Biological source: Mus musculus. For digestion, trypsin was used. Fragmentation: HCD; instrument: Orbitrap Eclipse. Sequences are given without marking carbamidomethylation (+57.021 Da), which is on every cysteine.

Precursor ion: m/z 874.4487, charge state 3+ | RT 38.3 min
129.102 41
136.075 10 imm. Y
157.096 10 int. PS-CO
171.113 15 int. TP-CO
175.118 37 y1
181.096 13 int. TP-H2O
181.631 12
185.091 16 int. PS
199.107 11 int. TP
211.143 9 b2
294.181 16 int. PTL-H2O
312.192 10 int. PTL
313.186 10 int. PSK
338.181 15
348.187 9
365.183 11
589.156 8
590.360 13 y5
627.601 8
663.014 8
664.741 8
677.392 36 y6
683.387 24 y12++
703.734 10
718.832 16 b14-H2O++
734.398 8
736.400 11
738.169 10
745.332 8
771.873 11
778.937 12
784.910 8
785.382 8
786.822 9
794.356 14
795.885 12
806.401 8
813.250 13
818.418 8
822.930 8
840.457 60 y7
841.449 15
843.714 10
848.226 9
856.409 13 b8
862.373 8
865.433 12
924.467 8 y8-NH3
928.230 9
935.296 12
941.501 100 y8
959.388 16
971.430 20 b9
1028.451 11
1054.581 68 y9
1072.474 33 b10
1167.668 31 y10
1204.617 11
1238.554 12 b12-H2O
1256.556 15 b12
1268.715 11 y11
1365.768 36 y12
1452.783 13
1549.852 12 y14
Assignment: IPSKDEDADTPSPTLLTYSSSLKR [99%]
Modifications: none
Monoisotopic mass: 2620.3232 Da
Precursor mass error: +0.4 ppm
Explained intensity: 62%
Cleavages seen: 13 of 23
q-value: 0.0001
Protein's organism: Mus musculus